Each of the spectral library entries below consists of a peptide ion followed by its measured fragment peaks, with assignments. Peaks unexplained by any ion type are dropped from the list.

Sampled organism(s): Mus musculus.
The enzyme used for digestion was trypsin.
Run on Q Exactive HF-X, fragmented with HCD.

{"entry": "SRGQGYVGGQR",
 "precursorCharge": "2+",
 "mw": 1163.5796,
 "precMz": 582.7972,
 "mzs": [84.045, 101.072, 175.119, 227.114, 244.141, 286.151, 301.159, 400.193, 417.215, 649.305, 736.372, 748.376, 805.397, 862.413, 921.454, 990.475],
 "intensities": [22, 31, 100, 42, 20, 11, 9, 11, 25, 10, 22, 27, 8, 11, 39, 16],
 "ann": ["Q-NH3 immonium", "Q immonium", "y1", "b2-NH3", "b2", "y2-NH3", "b3", "y4-NH3", "y4", "b6", "y7", "b7", "b8", "b9", "y9", "b10"]}
Confidence in the match: 0.99

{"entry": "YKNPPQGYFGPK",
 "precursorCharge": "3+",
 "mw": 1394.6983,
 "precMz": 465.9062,
 "mzs": [120.081, 129.102, 136.076, 226.118, 226.155, 244.166, 292.166, 301.188, 323.172, 406.209, 448.260, 495.756, 503.257, 668.340, 779.371, 796.401, 893.455, 990.504],
 "intensities": [46, 100, 92, 12, 7, 24, 14, 22, 7, 17, 19, 15, 8, 39, 19, 8, 9, 6],
 "ann": ["F immonium", "y1-H2O", "Y immonium", "int. PQ", "y2-H2O", "y2", "b2", "y3", "int. PPQ", "b3", "y4", "y9++", "b4", "y6", "y7-NH3", "y7", "y8", "y9"]}
Confidence in the match: 0.99

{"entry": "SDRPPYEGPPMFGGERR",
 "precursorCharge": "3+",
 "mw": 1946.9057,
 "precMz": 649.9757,
 "mzs": [136.076, 166.114, 175.119, 331.172, 359.167, 451.704, 456.223, 530.589, 552.274, 582.622, 704.344, 746.852, 795.379, 845.374, 902.399, 932.438, 949.468, 1227.543, 1617.703],
 "intensities": [71, 95, 64, 13, 85, 19, 6, 31, 71, 82, 20, 27, 100, 43, 80, 27, 22, 7, 17],
 "ann": ["Y immonium", "y2++", "y1", "a3", "b3", "b8++", "b4", "y14+++", "y10++", "y15+++", "y6-NH3", "y13++", "y14++", "b7", "b8", "y8-NH3", "y8", "b11", "b15"]}
Confidence in the match: 0.99